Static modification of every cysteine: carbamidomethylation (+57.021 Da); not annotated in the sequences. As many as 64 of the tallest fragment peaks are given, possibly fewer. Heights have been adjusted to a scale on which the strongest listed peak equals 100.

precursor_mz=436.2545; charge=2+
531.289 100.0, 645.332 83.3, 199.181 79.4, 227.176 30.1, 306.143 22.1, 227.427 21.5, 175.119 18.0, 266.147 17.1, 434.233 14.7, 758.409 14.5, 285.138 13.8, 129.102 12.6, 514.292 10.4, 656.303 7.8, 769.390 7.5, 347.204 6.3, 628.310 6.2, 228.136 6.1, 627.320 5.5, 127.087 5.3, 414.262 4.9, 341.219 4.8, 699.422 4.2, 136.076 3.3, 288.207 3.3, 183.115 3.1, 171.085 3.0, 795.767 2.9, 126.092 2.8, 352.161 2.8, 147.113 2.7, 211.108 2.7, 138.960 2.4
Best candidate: LLNPSATR, confident, 99%
Modified residues: none
Chemical formula: C37H66N12O12
Calculated mass: 870.4923 Da
Mass error: +2.4 ppm
Precursor neutral mass: 870.494 Da
Ion assignments: 175.119 = y1 +R, 347.204 = y3 +AT, 434.233 = y4 +S, 531.289 = y5 +P, 266.147 = y5++, 645.332 = y6 +N, 758.409 = y7 +L, 227.176 = b2 +LL, 341.219 = b3 +N, 627.320 = y6-H2O, 628.310 = y6-NH3, 199.181 = a2, 228.136 = internal LN

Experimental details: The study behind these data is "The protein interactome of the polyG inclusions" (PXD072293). Derived from Homo sapiens. Sample details: strain: HEK293T; material: cells; genotype: nuclear polyG-EGFP overexpression; treatment: transfection with polyG-EGFP plasmid; time: 48 hours post transfection; extract: purified sarcosyl-insoluble inclusion fraction. Digest: trypsin. The fragmentation method was HCD, and the measurements were made on timsTOF Pro.